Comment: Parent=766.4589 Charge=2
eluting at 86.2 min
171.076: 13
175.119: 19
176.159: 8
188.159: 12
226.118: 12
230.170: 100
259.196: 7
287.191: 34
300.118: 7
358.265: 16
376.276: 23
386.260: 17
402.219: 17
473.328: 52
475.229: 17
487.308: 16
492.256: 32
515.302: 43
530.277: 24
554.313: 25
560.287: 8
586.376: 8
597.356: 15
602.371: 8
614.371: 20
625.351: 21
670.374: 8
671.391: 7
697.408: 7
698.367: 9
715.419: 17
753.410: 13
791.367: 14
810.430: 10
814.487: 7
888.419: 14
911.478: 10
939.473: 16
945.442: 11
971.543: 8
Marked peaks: 376.276 is y1 +K(+229.16); 473.328 is y2 +P; 287.191 is b1 +(+229.16)-G; 386.260 is b2 +V; 515.302 is b3 +E; 614.371 is b4 +V; 715.419 is b5 +T; 814.487 is b6 +V; 697.408 is b5-H2O; 259.196 is a1; 358.265 is a2; 487.308 is a3; 586.376 is a4; 230.170 is whole tag
Likeliest peptide: (+229.16)-GVEVTVSSAPK(+229.16) 0.99
PTMs: a TMT 6/10/11-plex tag on the N-terminus and a TMT 6/10/11-plex tag on K11 | Molecular formula: C62[13C]8H120N14[15N]2O21 | Mass error: +0.6 ppm | Bond coverage: 8 of 10 | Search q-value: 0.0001

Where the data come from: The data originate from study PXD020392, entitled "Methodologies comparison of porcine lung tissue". The sample is from Sus scrofa domesticus. Experimental condition: material: lung tissue; tmt mix: control and hydrogen sulfide inhalation lung samples; fraction: fraction 4. Enzyme: trypsin. Acquired on Orbitrap Fusion Lumos with HCD.